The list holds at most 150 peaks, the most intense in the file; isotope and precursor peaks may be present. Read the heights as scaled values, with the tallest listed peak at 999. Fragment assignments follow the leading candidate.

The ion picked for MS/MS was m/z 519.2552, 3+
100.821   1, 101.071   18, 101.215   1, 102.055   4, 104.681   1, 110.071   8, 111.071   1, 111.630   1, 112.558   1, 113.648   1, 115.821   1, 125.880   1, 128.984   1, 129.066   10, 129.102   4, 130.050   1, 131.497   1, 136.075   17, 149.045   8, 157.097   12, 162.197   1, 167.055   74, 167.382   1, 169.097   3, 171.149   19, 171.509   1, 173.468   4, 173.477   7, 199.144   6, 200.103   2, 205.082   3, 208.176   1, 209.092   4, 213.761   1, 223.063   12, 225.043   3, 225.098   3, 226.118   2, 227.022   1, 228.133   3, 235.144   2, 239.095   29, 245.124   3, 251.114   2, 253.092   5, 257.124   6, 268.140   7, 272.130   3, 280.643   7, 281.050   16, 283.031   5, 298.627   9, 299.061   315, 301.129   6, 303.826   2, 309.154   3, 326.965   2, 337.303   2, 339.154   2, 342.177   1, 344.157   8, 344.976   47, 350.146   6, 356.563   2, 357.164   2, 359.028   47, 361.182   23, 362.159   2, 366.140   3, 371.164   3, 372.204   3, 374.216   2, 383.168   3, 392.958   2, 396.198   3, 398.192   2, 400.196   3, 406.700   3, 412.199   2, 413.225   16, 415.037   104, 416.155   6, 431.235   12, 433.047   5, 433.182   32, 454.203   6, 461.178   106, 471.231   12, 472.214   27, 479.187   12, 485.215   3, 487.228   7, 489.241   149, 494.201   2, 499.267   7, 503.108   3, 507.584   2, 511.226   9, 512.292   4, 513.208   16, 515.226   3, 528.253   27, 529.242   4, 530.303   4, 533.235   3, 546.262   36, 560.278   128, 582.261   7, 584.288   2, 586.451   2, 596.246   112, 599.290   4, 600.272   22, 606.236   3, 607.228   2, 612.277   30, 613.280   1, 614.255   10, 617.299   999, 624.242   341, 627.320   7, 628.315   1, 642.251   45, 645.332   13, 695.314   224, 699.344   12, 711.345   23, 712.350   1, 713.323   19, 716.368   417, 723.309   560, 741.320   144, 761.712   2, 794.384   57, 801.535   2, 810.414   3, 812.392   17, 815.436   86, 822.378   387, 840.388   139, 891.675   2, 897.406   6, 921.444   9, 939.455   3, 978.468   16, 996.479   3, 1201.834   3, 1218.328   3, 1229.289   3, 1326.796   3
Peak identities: imm. Q (101.071), a1 (102.055), imm. H (110.071), int GA (129.066), int VG-28 (129.102), imm. Y (136.075), int VG (157.097), int VV-28 (171.149), int VV (199.144), int AQ (200.103), y2 (205.082), b2-18 (209.092), int DH-28 (225.098), int VGA (228.133), y4^2 (245.124), int DH (253.092), int GAQ (257.124), y5-17^2 (272.130), y5^2 (280.643), int HY (301.129), y6^2 (309.154), y3-17 (344.157), int PDH (350.146), y3 (361.182), b6-18^2 (362.159), b6^2 (371.164), int HYV (400.196), int GAQR (413.225), int DHY (416.155), b4-18 (461.178), y4-18 (471.231), y4-17 (472.214), b4 (479.187), y4 (489.241), int HYVV (499.267), int PDHY (513.208), int DHYV (515.226), y5 (560.278), y6-18 (599.290), y6-17 (600.272), int PDHYV (612.277), int PDHYV 13C (613.280), a5 (614.255), y6 (617.299), b5-18 (624.242), b5 (642.251), y7-17 (699.344), int PDHYVV (711.345), int PDHYVV 13C (712.350), a6 (713.323), y7 (716.368), b6-18 (723.309), b6 (741.320), a7 (812.392), y8 (815.436), b7-18 (822.378), b7 (840.388), b8-18 (921.444), b8 (939.455), b9-18 (978.468), b9 (996.479)
First choice: EPDHYVVVGAQRDA
P(correct): 0.99
Next best: -
Calculated mass: 1554.7427 Da | Precursor mass error: +0.7 ppm | Matched intensity: 74% | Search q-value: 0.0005 | Protein match: Transferrin receptor protein 1 (TFRC, P02786) | Position in protein: 398-411 | Organism: Homo sapiens | Precursor neutral mass: 1554.744 Da

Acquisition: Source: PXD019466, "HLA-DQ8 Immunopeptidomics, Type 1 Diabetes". Sample: Homo sapiens. The sample: material: B lymphoblastoid cells (EBV-transformed), HLA-DQ8 immunopurified peptides; extract: anti-HLA-DQ immunoaffinity, acid elution. Note that the peptides were measured with no protease digestion. Acquisition was done on Orbitrap Fusion.